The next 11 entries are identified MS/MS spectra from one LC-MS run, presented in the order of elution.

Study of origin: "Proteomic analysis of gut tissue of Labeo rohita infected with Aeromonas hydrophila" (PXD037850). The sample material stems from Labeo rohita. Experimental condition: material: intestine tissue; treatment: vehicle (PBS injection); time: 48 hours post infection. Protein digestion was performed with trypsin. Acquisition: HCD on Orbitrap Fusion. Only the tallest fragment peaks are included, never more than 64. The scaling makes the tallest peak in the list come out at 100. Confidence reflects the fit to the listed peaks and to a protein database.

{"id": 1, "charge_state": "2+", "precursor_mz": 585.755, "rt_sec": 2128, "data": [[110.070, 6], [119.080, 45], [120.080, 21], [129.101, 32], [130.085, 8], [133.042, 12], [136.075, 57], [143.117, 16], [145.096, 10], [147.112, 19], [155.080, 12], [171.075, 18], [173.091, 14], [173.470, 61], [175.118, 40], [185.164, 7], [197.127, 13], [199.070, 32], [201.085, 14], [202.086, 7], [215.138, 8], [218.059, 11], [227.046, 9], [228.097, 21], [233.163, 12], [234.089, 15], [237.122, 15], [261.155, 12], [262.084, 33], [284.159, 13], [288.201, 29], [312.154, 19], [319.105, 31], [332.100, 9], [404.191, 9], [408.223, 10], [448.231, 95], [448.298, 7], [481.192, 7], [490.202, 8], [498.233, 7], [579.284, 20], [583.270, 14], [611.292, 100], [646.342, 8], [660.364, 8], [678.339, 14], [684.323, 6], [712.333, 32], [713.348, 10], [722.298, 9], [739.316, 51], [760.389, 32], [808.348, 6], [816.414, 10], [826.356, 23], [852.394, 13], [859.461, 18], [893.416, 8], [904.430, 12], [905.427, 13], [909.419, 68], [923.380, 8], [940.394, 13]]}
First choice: TC[Carbamidomethyl]GIC[Carbamidomethyl]GNFNK
Estimated probability: 99%
Matched intensity: 27%
Precursor neutral mass: 1169.495 Da
Ion assignments: 147.112 -> y1, 261.155 -> y2, 408.223 -> y3, 579.284 -> y5, 739.316 -> y6, 852.394 -> y7, 909.419 -> y8, 262.084 -> b2, 319.105 -> b3, 129.101 -> y1-H2O, 130.085 -> y1-NH3, 234.089 -> a2, 332.100 -> int(C[Carbamidomethyl]GN), 120.080 -> immonium F, 133.042 -> immonium C(cam)

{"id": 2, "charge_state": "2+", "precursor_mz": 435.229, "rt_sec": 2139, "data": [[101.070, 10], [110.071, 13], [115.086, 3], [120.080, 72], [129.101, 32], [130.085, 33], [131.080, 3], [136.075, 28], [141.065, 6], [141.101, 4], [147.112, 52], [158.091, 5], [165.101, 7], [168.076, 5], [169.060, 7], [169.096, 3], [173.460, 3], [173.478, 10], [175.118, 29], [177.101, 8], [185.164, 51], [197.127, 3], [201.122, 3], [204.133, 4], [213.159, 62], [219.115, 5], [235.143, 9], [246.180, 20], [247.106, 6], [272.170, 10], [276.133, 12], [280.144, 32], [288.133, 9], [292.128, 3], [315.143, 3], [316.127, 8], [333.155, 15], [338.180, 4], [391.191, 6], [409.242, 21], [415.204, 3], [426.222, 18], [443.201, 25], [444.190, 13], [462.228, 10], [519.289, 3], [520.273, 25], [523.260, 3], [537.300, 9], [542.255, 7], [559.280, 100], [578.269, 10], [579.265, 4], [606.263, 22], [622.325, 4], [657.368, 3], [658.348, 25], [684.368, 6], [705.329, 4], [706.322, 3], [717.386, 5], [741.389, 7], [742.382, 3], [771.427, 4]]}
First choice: QGFQYVK
Estimated probability: 99%
Matched intensity: 49%
Precursor neutral mass: 868.443 Da
Ion assignments: 147.112 -> y1, 246.180 -> y2, 409.242 -> y3, 537.300 -> y4, 684.368 -> y5, 741.389 -> y6, 333.155 -> b3, 129.101 -> y1-H2O, 130.085 -> y1-NH3, 519.289 -> y4-H2O, 520.273 -> y4-NH3, 168.076 -> b2-H2O, 169.060 -> b2-NH3, 315.143 -> b3-H2O, 316.127 -> b3-NH3, 443.201 -> b4-H2O, 444.190 -> b4-NH3, 606.263 -> b5-H2O, 705.329 -> b6-H2O, 706.322 -> b6-NH3, 101.070 -> a1, 158.091 -> a2, 426.222 -> parent-H2O++, 276.133 -> int(FQ), 292.128 -> int(QY), 120.080 -> immonium F, 136.075 -> immonium Y

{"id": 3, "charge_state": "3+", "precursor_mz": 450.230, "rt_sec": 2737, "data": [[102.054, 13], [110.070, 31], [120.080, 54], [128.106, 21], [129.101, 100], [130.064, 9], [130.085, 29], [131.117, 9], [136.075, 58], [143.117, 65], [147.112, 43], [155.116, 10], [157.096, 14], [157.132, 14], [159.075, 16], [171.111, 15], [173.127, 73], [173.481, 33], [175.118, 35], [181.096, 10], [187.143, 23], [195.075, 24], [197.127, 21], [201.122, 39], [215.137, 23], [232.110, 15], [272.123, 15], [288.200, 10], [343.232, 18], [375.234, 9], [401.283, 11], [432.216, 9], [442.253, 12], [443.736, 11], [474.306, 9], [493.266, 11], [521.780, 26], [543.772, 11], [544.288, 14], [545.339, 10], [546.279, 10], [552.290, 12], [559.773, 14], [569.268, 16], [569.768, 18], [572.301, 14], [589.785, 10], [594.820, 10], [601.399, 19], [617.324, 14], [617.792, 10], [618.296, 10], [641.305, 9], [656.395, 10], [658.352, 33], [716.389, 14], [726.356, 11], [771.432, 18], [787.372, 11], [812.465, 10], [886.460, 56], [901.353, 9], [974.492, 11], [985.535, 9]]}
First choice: AVSLDHTYDSLK
Estimated probability: 90%
Matched intensity: 29%
Precursor neutral mass: 1347.668 Da
Ion assignments: 147.112 -> y1, 726.356 -> y6, 432.216 -> y7++, 546.279 -> y9++, 589.785 -> y10++, 171.111 -> b2, 129.101 -> y1-H2O, 130.085 -> y1-NH3, 143.117 -> a2, 110.070 -> immonium H, 136.075 -> immonium Y

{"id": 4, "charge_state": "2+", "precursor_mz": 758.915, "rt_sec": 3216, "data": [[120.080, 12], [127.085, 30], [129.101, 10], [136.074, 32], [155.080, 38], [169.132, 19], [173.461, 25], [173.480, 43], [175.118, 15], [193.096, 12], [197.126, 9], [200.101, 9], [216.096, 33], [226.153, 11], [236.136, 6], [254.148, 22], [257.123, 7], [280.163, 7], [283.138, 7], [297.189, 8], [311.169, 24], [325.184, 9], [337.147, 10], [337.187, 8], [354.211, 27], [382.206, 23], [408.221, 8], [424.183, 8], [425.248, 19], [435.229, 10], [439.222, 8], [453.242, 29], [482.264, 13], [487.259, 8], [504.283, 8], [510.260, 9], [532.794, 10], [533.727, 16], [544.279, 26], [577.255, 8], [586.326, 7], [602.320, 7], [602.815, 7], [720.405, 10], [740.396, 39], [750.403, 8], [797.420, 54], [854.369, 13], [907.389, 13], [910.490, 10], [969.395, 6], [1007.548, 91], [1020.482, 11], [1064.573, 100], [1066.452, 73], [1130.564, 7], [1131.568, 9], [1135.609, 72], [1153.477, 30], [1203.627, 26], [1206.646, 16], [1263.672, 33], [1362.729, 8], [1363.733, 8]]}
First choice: GLPGGAGPKGEPGIPGR
Estimated probability: 90%
Matched intensity: 36%
Precursor neutral mass: 1515.815 Da
Ion assignments: 175.118 -> y1, 910.490 -> y9, 1007.548 -> y10, 504.283 -> y10++, 1064.573 -> y11, 532.794 -> y11++, 1135.609 -> y12, 325.184 -> b4, 382.206 -> b5, 453.242 -> b6, 510.260 -> b7, 425.248 -> y4-NH3, 482.264 -> y5-NH3, 435.229 -> b6-H2O, 297.189 -> a4, 354.211 -> a5, 750.403 -> parent-NH3++, 283.138 -> int(PGGA)
Probably mixed in: GSGYSPDNYEWSR, charge 2, m/z 759.32; its peaks: 854.369 -> y6, 969.395 -> y7, 1066.452 -> y8, 1153.477 -> y9

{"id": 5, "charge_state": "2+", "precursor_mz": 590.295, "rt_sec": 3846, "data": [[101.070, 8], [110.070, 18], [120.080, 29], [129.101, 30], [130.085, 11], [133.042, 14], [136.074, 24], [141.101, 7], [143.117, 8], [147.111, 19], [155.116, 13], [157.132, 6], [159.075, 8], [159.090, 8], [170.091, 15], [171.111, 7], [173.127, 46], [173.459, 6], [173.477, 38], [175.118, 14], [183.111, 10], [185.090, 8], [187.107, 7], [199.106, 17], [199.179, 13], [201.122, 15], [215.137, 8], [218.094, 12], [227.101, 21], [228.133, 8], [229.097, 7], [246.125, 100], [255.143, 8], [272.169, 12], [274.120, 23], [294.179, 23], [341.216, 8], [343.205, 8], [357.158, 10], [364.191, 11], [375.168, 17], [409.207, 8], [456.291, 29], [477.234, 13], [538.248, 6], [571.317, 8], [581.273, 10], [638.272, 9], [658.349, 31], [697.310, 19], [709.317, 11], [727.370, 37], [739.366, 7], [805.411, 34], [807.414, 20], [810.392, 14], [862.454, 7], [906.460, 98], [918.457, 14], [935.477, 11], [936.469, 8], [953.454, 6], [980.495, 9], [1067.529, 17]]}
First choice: C[Carbamidomethyl]LTFSDIAPR
Estimated probability: 99%
Matched intensity: 40%
Precursor neutral mass: 1178.575 Da
Ion assignments: 175.118 -> y1, 272.169 -> y2, 343.205 -> y3, 456.291 -> y4, 571.317 -> y5, 658.349 -> y6, 805.411 -> y7, 906.460 -> y8, 274.120 -> b2, 375.168 -> b3, 255.143 -> y2-NH3, 357.158 -> b3-H2O, 133.042 -> a1, 246.125 -> a2, 120.080 -> immonium F
Probably mixed in: NMQGLVEDFK, charge 2, m/z 590.79; its peaks: 147.111 -> y1, 294.179 -> y2, 409.207 -> y3, 538.248 -> y4, 807.414 -> y7, 935.477 -> y8

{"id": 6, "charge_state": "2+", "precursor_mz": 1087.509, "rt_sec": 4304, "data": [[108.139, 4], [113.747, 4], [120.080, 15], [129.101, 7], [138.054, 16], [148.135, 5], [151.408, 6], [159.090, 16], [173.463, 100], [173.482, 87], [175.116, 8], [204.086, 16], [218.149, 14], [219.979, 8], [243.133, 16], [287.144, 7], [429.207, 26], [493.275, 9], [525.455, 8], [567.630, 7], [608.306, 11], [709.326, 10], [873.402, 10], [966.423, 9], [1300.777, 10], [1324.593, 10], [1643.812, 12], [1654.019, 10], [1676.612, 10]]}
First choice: IEWLESHQDADLEDFQAK
Estimated probability: 90%
Matched intensity: 30%
Precursor neutral mass: 2173.003 Da
Ion assignments: 218.149 -> y2, 493.275 -> y4, 608.306 -> y5, 873.402 -> y15++, 966.423 -> y16++, 243.133 -> b2, 429.207 -> b3, 1324.593 -> b11, 129.101 -> y1-H2O, 120.080 -> immonium F, 159.090 -> immonium W

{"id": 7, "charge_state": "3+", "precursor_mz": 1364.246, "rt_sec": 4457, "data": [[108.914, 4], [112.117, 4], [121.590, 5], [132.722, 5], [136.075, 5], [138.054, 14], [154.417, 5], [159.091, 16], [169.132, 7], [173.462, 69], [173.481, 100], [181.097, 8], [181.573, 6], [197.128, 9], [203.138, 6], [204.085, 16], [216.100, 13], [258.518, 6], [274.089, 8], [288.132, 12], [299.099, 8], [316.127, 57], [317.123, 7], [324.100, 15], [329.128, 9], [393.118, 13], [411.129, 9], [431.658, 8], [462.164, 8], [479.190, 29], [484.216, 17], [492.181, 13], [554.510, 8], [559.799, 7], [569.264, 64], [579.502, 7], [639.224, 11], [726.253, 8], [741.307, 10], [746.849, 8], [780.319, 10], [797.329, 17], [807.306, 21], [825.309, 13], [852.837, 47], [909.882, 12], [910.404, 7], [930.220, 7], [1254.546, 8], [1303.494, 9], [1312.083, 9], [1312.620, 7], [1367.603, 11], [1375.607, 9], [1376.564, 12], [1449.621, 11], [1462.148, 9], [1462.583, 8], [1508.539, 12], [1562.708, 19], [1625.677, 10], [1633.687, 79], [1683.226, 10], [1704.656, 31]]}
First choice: WEYC[Carbamidomethyl]SVPSC[Carbamidomethyl]GDQPRPEEPVIPVGEEC[Carbamidomethyl]YEGDGSSYR
Estimated probability: 90%
Matched intensity: 50%
Precursor neutral mass: 4089.716 Da
Ion assignments: 569.264 -> y5, 741.307 -> y7, 1508.539 -> y13, 1704.656 -> y15, 852.837 -> y15++, 1375.607 -> y24++, 1633.687 -> y29++, 1683.226 -> y30++, 316.127 -> b2, 479.190 -> b3, 639.224 -> b4, 726.253 -> b5, 825.309 -> b6, 1449.621 -> b25++, 1254.546 -> y22-NH3++, 807.306 -> b6-H2O, 1312.083 -> b23-NH3++, 288.132 -> a2, 169.132 -> int(VP-CO), 197.128 -> int(VP), 324.100 -> int(YC[Carbamidomethyl]), 393.118 -> int(YC[Carbamidomethyl]S-H2O), 411.129 -> int(YC[Carbamidomethyl]S), 136.075 -> immonium Y, 159.091 -> immonium W

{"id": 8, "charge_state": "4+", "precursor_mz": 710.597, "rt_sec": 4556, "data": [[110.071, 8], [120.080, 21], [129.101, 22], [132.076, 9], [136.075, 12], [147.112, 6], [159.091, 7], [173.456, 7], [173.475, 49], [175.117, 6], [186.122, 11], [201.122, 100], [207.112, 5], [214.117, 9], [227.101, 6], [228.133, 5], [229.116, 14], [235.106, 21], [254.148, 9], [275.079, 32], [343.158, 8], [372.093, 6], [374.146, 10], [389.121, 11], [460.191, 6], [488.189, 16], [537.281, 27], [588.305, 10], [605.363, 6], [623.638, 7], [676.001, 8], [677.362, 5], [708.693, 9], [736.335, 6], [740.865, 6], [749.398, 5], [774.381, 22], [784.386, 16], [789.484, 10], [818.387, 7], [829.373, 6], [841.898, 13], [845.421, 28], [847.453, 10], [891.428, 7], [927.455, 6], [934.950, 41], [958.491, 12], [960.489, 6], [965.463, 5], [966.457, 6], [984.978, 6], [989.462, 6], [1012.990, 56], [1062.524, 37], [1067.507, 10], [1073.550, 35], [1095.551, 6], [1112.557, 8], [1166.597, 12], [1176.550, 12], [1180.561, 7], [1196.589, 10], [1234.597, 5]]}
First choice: DINC[Carbamidomethyl]NVVGVSVDSHFTHLAWTNTPR
Estimated probability: 99%
Matched intensity: 57%
Precursor neutral mass: 2838.359 Da
Ion assignments: 175.117 -> y1, 588.305 -> y5, 774.381 -> y6, 845.421 -> y7, 1095.551 -> y9, 740.865 -> y12++, 784.386 -> y13++, 841.898 -> y14++, 891.428 -> y15++, 934.950 -> y16++, 623.638 -> y16+++, 1012.990 -> y18++, 1062.524 -> y19++, 708.693 -> y19+++, 229.116 -> b2, 343.158 -> b3, 201.122 -> a2, 186.122 -> int(NV-CO), 214.117 -> int(NV), 228.133 -> int(IN), 275.079 -> int(NC[Carbamidomethyl]), 374.146 -> int(C[Carbamidomethyl]NV), 389.121 -> int(NC[Carbamidomethyl]N), 488.189 -> int(NC[Carbamidomethyl]NV), 110.071 -> immonium H, 120.080 -> immonium F, 159.091 -> immonium W

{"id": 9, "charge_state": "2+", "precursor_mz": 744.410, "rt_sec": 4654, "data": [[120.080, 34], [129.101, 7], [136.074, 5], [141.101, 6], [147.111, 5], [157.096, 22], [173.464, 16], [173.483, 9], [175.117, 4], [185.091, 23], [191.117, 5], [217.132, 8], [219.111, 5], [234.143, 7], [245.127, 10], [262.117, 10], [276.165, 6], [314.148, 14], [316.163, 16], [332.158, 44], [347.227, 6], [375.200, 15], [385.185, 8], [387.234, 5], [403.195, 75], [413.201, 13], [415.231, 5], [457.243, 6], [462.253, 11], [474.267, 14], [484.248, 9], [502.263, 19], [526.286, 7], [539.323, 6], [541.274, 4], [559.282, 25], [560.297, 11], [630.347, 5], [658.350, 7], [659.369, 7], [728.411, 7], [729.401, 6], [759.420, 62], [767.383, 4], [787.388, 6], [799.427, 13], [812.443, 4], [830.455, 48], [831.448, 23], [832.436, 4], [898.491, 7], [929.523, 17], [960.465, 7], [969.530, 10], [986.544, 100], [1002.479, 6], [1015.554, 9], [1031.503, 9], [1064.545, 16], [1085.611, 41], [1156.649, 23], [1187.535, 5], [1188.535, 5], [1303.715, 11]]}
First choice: SPFAVGVAPSLDLSK
Estimated probability: 99%
Matched intensity: 76%
Precursor neutral mass: 1486.805 Da
Ion assignments: 147.111 -> y1, 234.143 -> y2, 347.227 -> y3, 462.253 -> y4, 759.420 -> y7, 830.455 -> y8, 929.523 -> y9, 986.544 -> y10, 1085.611 -> y11, 1156.649 -> y12, 1303.715 -> y13, 185.091 -> b2, 332.158 -> b3, 403.195 -> b4, 502.263 -> b5, 559.282 -> b6, 658.350 -> b7, 129.101 -> y1-H2O, 812.443 -> y8-H2O, 314.148 -> b3-H2O, 385.185 -> b4-H2O, 484.248 -> b5-H2O, 541.274 -> b6-H2O, 157.096 -> a2, 375.200 -> a4, 474.267 -> a5, 191.117 -> int(FA-CO), 217.132 -> int(PF-CO), 219.111 -> int(FA), 245.127 -> int(PF), 316.163 -> int(PFA), 413.201 -> int(PSLD), 415.231 -> int(PFAV), 526.286 -> int(PSLDL), 120.080 -> immonium F

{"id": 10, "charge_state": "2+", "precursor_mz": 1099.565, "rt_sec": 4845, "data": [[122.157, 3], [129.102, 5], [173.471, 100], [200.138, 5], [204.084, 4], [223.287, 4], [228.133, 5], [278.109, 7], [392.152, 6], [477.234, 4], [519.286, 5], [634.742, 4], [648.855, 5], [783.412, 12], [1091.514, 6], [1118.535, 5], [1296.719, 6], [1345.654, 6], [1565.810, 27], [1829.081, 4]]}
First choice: YNNLQPGDHLTDVVLSLSGR
Estimated probability: 90%
Matched intensity: 30%
Precursor neutral mass: 2197.115 Da
Ion assignments: 519.286 -> y5, 1296.719 -> y12, 648.855 -> y12++, 1565.810 -> y15, 783.412 -> y15++, 278.109 -> b2, 392.152 -> b3

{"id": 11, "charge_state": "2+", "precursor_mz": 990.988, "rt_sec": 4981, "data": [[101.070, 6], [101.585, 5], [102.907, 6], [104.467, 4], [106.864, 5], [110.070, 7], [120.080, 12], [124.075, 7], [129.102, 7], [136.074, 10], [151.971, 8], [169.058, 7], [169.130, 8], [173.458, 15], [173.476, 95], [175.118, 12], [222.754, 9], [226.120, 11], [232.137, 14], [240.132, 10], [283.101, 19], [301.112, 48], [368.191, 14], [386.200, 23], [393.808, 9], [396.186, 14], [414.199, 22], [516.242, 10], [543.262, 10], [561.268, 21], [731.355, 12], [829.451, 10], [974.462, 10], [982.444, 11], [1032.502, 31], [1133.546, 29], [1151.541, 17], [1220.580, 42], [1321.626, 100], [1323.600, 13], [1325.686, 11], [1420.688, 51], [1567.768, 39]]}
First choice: EGNIFVTSTGC[Carbamidomethyl]EDIILGR
Estimated probability: 99%
Matched intensity: 59%
Precursor neutral mass: 1979.961 Da
Ion assignments: 175.118 -> y1, 232.137 -> y2, 1032.502 -> y9, 1133.546 -> y10, 1220.580 -> y11, 1321.626 -> y12, 1420.688 -> y13, 1567.768 -> y14, 301.112 -> b3, 414.199 -> b4, 561.268 -> b5, 169.058 -> b2-H2O, 283.101 -> b3-H2O, 396.186 -> b4-H2O, 386.200 -> a4, 120.080 -> immonium F